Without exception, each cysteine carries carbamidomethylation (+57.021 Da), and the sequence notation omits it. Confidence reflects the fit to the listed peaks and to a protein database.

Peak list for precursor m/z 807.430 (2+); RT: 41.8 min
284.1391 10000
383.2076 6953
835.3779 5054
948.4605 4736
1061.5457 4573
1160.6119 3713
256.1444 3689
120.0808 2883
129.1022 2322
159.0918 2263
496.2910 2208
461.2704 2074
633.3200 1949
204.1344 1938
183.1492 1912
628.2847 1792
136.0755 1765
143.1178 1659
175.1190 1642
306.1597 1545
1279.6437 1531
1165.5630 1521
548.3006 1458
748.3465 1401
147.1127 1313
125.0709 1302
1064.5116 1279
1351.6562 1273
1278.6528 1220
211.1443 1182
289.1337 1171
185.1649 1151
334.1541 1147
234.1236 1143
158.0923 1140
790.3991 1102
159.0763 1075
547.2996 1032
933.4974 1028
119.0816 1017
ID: AVPWVILSDGDGTVGK
Reliability: 0.99
Chemical formula: C73H116N18O23 | Calculated monoisotopic mass: 1612.8461 Da | Observed mass: 1612.845 Da | Order taken from the database: A1-W4, G10-D11, G12-V14
Peak assignments: y1 147.11; y2 204.13; y5 461.27; y7 633.32; y8 748.35; y9 835.38; y10 948.46; y11 1061.55; y12 1160.61; y1-H2O 129.10; a2 143.12; int VPW 383.21; int PWVI 496.29; immonium W 159.09

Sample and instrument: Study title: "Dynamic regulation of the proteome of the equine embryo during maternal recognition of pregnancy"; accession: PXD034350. Sample species: Equus caballus. The study examines how the proteome and transcriptome of the equine embryo change during maternal recognition of pregnancy. Embryos were collected by uterine flushing from mares on days 10 to 13 after ovulation, and proteins were compared mainly between small (≤5 mm) and large (≥7 mm) embryos. The sample: material: embryo (conceptus). The protein sample was treated with trypsin for digestion. Mass spectrometer: Q Exactive HF. Fragmentation method: HCD.